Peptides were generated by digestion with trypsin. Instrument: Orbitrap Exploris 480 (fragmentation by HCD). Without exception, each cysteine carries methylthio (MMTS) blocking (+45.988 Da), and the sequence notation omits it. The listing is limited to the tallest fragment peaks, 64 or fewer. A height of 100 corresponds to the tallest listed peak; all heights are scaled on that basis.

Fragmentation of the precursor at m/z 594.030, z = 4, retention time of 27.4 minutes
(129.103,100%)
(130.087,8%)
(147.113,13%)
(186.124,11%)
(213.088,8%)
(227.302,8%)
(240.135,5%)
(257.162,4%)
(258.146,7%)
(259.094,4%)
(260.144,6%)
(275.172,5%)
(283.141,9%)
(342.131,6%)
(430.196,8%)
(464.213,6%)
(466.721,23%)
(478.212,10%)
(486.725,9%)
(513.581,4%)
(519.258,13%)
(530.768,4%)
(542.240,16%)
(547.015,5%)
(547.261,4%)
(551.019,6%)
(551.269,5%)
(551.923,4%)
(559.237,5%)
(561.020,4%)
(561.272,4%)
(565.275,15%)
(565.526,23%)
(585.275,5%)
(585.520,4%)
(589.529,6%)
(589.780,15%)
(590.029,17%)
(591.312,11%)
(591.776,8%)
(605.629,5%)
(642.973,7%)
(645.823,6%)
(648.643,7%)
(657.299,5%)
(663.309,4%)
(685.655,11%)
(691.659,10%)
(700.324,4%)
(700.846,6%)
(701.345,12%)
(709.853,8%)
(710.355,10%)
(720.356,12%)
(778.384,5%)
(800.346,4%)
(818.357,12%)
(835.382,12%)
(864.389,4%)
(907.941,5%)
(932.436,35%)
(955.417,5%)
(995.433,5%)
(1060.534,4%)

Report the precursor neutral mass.
Neutral mass: 2372.091 Da; formula: (m/z − 1.00728) × 4.

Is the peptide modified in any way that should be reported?
Modifications to report: none.

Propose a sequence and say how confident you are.
DGKEETSAHQVMKPDESTQQK
Certainty: 0.99

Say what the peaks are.
147.113 y1; 275.172 y2; 591.312 y5; 720.356 y6; 835.382 y7; 932.436 y8; 466.721 y8++; 1060.534 y9; 530.768 y9++; 645.823 y11++; 709.853 y12++; 778.384 y13++; 519.258 y13+++; 907.941 y16++; 605.629 y16+++; 648.643 y17+++; 691.659 y18+++; 551.019 y19++++; 565.275 y20++++; 430.196 b4; 559.237 b5; 818.357 b8; 955.417 b9; 478.212 b9++; 542.240 b10++; 591.776 b11++; 657.299 b12++; 513.581 b14+++; 551.923 b15+++; 700.324 b19+++; 129.103 y1-H2O; 130.087 y1-NH3; 257.162 y2-H2O; 258.146 y2-NH3; 700.846 y12-H2O++; 701.345 y12-NH3++; 283.141 b3-H2O; 800.346 b8-H2O; 589.529 prec-H2O++++; 589.780 prec-NH3++++; 186.124 internal GK; 213.088 internal PD; 259.094 internal EE; 260.144 internal MK; 342.131 internal PDE; 551.269 y19++++ 13C; 565.526 y20++++ 13C; 590.029 prec-NH3++++ 13C; 710.355 y12++ 13C